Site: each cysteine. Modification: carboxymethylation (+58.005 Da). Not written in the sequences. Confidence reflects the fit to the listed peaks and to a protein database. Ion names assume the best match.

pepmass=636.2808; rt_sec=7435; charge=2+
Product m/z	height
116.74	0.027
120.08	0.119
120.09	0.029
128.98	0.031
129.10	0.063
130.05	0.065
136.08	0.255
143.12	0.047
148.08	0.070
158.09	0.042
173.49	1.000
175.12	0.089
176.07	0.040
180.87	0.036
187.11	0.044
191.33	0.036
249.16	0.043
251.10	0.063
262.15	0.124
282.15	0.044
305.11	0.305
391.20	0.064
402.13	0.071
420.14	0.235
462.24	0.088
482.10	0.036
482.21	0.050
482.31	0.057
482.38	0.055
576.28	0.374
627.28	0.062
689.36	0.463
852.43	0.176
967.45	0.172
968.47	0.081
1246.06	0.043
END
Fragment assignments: y1+ +R 175.12, y2+ +S 262.15, y3+ +E 391.20, y4+ +A 462.24, y5+ +N 576.28, y6+ +L 689.36, y7+ +Y 852.43, y8+ +D 967.45, b1+ +[Formyl]-F 176.07, b2+ +E 305.11, b3+ +D 420.14, y1-NH3+ 158.09, b3-H2O+ 402.13, a1+ 148.08, parent-H2O++ 627.28, immonium F 120.08, immonium Y 136.08
Putative peptide: [Formyl]-FEDYLNAESR, 0.85; none of these, 0.15
Calculated mass: 1270.5466 Da | Precursor mass error: +0.4 ppm | Bonds covered: 9 of 9 | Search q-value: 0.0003 | Protein's organism: Homo sapiens | Residues whose order the peaks leave open: none

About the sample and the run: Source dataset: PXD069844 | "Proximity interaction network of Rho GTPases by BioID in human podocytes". Source species: Homo sapiens. Recorded for this sample: material: immortalized podocytes, streptavidin pulldown; treatment: BioID bait Rac1; genotype: wild type. Protein cleavage by trypsin. Data acquired on Orbitrap Fusion.